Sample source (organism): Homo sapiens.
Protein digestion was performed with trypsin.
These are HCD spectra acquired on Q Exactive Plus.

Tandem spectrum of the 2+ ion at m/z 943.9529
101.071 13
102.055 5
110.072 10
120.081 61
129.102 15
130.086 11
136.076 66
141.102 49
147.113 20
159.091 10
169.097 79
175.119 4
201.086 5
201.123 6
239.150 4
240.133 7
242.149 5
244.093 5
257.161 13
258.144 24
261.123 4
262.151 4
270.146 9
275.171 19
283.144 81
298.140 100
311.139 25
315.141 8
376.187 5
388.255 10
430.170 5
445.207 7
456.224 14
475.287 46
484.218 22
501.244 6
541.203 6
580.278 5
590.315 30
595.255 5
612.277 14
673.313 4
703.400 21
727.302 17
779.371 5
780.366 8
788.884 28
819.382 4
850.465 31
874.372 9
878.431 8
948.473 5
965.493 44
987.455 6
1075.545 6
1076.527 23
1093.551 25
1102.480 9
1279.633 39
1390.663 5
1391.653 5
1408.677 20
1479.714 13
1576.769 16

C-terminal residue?
It is lysine (K).

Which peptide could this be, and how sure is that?
FYPAEWQDFLDSLQK
Reliability: firm
Alternatives: none close

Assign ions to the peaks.
147.11 = y1; 275.17 = y2; 388.26 = y3; 475.29 = y4; 590.32 = y5; 703.40 = y6; 850.47 = y7; 965.49 = y8; 1093.55 = y9; 1279.63 = y10; 1408.68 = y11; 1479.71 = y12; 1576.77 = y13; 788.88 = y13++; 311.14 = b2; 129.10 = y1-H2O; 130.09 = y1-NH3; 257.16 = y2-H2O; 258.14 = y2-NH3; 948.47 = y8-NH3; 1075.55 = y9-H2O; 1076.53 = y9-NH3; 1390.66 = y11-H2O; 1391.65 = y11-NH3; 780.37 = y13-NH3++; 283.14 = a2; 141.10 = int(PA-CO); 169.10 = int(PA); 201.09 = int(AE); 201.12 = int(SL); 242.15 = int(LQ); 244.09 = int(QD); 261.12 = int(YP); 298.14 = int(PAE); 376.19 = int(DFL); 430.17 = int(WQD); 484.22 = int(PAEW); 612.28 = int(PAEWQ); 727.30 = int(PAEWQD); 101.07 = Imm-Q; 102.06 = Imm-E; 120.08 = Imm-F; 136.08 = Imm-Y; 159.09 = Imm-W

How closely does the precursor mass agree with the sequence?
Theoretical m/z = 943.9516, thus error = +1.4 ppm.